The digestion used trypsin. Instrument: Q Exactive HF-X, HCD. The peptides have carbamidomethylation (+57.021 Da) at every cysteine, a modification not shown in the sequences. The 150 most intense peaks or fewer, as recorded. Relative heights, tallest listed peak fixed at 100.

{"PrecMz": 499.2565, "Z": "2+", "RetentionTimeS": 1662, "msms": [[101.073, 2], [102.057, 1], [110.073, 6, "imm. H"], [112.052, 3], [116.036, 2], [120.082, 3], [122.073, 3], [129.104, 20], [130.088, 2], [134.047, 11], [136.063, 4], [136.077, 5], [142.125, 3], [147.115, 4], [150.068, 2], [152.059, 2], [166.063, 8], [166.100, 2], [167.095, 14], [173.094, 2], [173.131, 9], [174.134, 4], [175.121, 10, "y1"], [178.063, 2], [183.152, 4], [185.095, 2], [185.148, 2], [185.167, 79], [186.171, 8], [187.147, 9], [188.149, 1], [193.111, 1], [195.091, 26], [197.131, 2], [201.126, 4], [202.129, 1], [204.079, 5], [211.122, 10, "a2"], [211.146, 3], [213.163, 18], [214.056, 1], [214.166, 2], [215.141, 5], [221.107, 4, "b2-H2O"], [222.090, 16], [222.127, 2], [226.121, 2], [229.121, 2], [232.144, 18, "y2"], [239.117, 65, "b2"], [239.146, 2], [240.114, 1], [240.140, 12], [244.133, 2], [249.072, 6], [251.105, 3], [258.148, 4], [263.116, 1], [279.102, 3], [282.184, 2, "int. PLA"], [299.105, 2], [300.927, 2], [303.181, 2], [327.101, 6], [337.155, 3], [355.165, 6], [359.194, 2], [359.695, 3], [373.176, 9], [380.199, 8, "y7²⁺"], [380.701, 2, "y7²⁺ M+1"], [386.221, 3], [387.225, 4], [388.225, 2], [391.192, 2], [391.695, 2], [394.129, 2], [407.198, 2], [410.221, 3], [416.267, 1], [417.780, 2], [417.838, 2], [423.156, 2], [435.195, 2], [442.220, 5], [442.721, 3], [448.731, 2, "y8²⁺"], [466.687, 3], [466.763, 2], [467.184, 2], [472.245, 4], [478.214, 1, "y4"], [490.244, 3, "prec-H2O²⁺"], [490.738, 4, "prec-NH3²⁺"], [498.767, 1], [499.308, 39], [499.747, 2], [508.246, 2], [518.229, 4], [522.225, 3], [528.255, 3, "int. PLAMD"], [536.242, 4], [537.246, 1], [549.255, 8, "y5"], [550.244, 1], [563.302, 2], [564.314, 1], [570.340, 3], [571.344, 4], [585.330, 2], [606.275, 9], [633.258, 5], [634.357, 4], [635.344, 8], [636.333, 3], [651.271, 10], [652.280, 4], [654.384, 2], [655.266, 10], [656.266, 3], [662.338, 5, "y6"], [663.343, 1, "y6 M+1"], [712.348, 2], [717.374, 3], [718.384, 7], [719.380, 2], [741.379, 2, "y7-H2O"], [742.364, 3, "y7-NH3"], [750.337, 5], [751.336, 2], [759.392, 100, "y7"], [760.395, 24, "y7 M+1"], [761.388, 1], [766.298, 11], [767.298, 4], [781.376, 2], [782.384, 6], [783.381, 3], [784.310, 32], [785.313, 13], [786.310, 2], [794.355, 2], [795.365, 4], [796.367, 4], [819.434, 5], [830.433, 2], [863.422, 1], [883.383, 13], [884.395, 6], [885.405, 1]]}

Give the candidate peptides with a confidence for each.
THPLAMDGR
How sure: almost certain, 99%

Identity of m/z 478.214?
The annotation at m/z 478.214 is y4, which stands for the last 4 residues (MDGR), charge 1+.

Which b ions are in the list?
b2.

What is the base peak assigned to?
The ion at m/z 759.392 is y7, corresponding to the last 7 residues (PLAMDGR), charge 1+.

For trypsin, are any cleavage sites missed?
Zero.